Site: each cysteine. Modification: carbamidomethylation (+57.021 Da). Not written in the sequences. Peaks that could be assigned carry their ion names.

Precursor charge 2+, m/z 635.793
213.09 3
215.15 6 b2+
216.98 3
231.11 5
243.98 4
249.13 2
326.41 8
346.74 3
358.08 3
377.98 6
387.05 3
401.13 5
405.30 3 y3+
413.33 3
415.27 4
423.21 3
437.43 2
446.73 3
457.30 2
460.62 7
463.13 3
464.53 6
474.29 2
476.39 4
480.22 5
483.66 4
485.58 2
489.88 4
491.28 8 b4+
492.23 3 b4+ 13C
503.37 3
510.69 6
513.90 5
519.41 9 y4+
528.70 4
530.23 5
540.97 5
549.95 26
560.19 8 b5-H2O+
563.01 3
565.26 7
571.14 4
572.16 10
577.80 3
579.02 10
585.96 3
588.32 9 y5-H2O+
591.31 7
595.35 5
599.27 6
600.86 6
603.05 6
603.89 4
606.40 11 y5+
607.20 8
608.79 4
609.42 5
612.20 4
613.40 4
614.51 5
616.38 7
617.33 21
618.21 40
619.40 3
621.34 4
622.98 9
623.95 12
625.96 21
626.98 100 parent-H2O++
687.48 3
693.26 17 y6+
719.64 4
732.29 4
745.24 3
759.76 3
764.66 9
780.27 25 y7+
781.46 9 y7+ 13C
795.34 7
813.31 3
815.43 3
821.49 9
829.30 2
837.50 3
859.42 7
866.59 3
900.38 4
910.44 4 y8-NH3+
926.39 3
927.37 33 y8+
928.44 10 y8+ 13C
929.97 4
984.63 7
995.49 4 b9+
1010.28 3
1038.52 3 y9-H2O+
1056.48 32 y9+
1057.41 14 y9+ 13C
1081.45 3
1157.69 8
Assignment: ITEFSSSNEEK - 99%
Modified residues: none
Theoretical neutral mass: 1269.5725 Da
Explained intensity: 40%
Bond coverage: 8 of 10
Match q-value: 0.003
Source protein: L-ascorbate peroxidase (KP509_30G012400, A0A8T2R1X7)
Neutral mass: 1269.571 Da
Termini: one end was not made by the enzyme
Order taken from the database: I1-T2, E10-K11

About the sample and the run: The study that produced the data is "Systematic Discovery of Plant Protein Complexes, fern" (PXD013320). The sample is from Ceratopteris richardii. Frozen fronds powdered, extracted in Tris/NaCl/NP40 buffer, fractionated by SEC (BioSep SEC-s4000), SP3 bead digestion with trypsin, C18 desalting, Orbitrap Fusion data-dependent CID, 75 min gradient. Sample conditions: run type: fraction series; material: frond extract; extract: native extract, size exclusion chromatography. Protease used: trypsin. Spectrometer: Orbitrap Fusion. MS2 resolution: low (0.5 m/z tolerance).